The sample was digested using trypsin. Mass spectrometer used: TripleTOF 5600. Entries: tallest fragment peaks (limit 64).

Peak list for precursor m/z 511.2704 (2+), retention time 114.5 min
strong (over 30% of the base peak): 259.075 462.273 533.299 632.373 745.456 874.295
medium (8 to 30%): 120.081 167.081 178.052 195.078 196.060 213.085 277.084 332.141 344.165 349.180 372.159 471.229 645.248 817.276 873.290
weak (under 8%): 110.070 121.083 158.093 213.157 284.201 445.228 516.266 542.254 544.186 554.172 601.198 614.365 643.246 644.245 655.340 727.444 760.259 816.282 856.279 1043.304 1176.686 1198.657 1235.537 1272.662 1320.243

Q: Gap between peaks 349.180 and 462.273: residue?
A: The gap amounts to 113.093; the matching residue is leucine or isoleucine (L/I) at residue mass 113.084.

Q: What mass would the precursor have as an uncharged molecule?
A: Subtract 1.00728 from the m/z and multiply the result by 2: 1020.526 Da.

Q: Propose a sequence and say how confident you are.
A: {"EM[Oxidation]IVALSSR": "99%"}

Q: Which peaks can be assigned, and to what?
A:
y3 349.180
y4 462.273
y5 533.299
y6 632.373
y7 745.456
b2 277.084
y1-NH3 158.093
y6-H2O 614.365
y7-H2O 727.444
b2-CH4SO 213.085
b2-H2O 259.075
b3-H2O 372.159
b4-H2O 471.229
b5-H2O 542.254
b6-H2O 655.340
internal IV 213.157

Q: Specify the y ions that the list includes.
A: y3, y4, y5, y6 and y7.